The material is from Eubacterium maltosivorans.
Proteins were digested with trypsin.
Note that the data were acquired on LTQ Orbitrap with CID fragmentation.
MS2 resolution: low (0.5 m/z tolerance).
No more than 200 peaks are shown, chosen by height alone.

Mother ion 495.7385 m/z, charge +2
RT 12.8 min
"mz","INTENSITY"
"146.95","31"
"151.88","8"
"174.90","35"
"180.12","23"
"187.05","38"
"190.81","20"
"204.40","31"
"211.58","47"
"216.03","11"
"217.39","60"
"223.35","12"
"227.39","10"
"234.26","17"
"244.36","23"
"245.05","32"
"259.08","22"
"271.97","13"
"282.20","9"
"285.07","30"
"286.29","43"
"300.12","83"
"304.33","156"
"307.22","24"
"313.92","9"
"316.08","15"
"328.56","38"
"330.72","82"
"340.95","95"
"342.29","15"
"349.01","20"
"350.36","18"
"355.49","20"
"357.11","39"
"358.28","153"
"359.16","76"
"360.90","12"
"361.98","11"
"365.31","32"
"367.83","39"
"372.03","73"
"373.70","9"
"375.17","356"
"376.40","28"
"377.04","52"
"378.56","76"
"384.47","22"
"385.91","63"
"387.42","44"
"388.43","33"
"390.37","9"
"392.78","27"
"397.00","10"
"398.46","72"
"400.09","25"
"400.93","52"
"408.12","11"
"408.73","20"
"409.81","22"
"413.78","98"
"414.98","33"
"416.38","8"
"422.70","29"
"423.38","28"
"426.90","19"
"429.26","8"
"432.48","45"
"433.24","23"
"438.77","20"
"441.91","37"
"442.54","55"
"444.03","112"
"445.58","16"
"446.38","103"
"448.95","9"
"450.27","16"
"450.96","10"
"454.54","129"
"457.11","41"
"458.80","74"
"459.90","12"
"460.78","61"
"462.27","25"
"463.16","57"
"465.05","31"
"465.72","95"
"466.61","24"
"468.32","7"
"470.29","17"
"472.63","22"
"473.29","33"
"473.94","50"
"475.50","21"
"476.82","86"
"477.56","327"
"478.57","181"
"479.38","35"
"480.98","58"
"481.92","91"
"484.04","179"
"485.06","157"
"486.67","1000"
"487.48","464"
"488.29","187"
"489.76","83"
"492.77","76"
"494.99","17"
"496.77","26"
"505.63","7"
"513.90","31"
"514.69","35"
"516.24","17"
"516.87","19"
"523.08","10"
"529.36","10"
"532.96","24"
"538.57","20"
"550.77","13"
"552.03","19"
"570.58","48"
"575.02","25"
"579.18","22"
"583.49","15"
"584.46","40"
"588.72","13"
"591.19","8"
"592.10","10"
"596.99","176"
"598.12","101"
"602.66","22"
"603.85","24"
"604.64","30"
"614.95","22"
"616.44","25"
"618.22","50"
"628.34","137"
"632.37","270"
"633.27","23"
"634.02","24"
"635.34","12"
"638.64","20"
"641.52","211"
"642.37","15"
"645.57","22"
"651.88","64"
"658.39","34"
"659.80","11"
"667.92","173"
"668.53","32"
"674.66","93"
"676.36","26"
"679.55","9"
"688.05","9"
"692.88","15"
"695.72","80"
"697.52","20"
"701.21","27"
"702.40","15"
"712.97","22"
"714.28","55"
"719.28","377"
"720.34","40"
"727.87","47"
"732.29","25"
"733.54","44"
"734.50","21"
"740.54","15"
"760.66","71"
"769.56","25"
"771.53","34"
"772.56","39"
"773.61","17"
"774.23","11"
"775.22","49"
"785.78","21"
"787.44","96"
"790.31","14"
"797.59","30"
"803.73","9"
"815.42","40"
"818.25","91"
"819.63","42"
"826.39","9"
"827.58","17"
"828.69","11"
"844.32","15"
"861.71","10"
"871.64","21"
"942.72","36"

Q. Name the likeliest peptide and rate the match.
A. GDVSGEELGK [0.99]

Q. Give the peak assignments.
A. 446.38 (y4); 632.37 (y6); 719.28 (y7); 787.44 (b8); 486.67 (parent-H2O++); 633.27 (y6 iso1); 720.34 (y7 iso1)

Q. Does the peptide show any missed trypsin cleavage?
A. No site was missed.

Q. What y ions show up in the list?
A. y4, y6 and y7.

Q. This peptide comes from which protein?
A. Phosphoribosylformylglycinamidine synthase (CPZ25_008265, A0A4P9C7C1), residues 122 to 131.